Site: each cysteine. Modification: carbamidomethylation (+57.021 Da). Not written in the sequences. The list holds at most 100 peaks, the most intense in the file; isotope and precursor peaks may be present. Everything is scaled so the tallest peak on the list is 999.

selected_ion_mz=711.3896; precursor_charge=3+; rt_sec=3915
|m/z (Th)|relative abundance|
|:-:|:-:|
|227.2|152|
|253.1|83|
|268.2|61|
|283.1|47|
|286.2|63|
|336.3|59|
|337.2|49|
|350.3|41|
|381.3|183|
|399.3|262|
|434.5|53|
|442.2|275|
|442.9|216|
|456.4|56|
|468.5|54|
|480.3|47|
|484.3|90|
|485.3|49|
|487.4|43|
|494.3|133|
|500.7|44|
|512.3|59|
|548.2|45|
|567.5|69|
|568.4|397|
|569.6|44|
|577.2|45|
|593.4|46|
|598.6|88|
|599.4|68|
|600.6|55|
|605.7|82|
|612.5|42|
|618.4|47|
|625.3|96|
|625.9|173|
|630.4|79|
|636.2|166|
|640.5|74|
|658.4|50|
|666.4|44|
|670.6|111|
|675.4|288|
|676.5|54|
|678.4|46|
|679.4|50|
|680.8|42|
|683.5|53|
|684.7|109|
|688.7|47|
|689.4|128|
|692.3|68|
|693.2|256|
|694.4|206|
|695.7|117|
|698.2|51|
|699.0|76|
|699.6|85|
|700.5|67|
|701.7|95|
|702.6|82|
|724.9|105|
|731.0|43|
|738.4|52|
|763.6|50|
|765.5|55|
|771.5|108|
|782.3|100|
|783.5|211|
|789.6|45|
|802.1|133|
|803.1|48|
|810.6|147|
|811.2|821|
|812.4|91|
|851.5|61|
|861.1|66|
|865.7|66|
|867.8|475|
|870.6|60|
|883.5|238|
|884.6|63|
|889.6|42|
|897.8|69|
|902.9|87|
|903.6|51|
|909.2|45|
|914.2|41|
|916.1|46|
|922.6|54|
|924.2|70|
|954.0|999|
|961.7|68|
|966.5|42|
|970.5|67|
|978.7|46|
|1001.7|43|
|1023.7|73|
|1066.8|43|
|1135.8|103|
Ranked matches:
1. LITAIGDVVN(+0.98)HDPAVGDRLR (0.90)
Chemical formula: C92H154N28O30 | Calculated mass: 2131.1386 Da | Mass error: +3.9 ppm | Cleavages seen: 8 of 19 | Protein: Glycogen phosphorylase, muscle form (Pygm, Q9WUB3) | Organism: Mus musculus | Observed mass: 2131.147 Da | Order not shown by the fragments: V9-D12, P13-R20
Interpreted peaks:
  227.2 b(2)
  381.3 b(4)-H2O
  399.3 b(4)
  442.2 y(8)++ or b(9)++
  512.3 b(5)
  636.2 y(18)+++
  675.4 y(12)++
  724.9 y(13)++
  765.5 b(8)-H2O
  782.3 y(14)++
  783.5 b(8)
  802.1 y(15)-H2O++
  811.2 y(15)++
  867.8 y(16)++
  883.5 y(8)
  884.6 y(8) iso1
  902.9 y(17)++

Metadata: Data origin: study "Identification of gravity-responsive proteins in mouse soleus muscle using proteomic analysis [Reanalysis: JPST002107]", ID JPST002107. The biological material was derived from Mus musculus. Digestion enzyme: trypsin. MS2 spectra: CID, acquired on LTQ Orbitrap Elite. MS2 resolution: low (0.5 m/z tolerance).